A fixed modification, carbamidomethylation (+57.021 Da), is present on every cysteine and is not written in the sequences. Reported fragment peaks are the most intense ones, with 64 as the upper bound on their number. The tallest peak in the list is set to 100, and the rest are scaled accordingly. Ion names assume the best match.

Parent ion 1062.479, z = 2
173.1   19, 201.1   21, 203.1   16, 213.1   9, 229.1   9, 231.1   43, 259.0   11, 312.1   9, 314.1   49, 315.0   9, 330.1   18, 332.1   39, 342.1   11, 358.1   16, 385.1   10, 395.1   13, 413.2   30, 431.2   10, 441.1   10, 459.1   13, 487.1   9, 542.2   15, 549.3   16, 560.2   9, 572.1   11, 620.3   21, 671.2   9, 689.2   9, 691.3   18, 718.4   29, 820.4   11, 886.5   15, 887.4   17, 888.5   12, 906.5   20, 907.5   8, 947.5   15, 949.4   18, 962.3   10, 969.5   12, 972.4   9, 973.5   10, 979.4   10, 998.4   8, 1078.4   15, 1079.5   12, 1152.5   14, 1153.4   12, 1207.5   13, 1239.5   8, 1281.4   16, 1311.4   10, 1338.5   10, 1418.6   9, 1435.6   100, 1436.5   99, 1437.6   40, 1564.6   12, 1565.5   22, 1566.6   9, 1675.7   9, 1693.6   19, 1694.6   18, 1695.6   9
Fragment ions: {"y3": 413.2, "y4": 549.3, "y5": 620.3, "y6": 691.3, "y7": 820.4, "y8": 949.4, "y9": 1078.4, "y10": 1207.5, "y11": 1338.5, "y12": 1435.6, "y12++": 718.4, "y13": 1564.6, "y16++": 947.5, "b2": 231.1, "b3": 332.1, "b4": 431.2, "b5": 560.2, "b6": 689.2, "y3-H2O": 395.1, "y12-NH3": 1418.6, "b2-H2O": 213.1, "b3-H2O": 314.1, "b5-H2O": 542.2, "b6-H2O": 671.2, "a2": 203.1, "y14 or b15-H2O": 1693.6, "y9 isotope": 1079.5, "y12 isotope": 1436.5}
Leading candidate: TETVEEPMEEEEAAK[Label:13C(6)15N(2)]EEK[Label:13C(6)15N(2)]
Certainty: almost certain, 99%
Lower-ranked matches: nothing close
Chemical formula: C74[13C]12H138N16[15N]4O39S | Matched intensity: 58% | Bond coverage: 14 of 17 | Source protein: Endoplasmin (HSP90B1, P14625) | Protein's organism: Homo sapiens | Measured neutral mass: 2122.943 Da | Residues whose order the peaks leave open: T1-E2, E16-K18

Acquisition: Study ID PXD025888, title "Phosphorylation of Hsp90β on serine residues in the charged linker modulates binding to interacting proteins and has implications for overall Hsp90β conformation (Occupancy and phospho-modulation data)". Derived from Homo sapiens. The mass spectrometer used for acquisition was Orbitrap Fusion. Fragment m/z values are accurate only to about 0.5.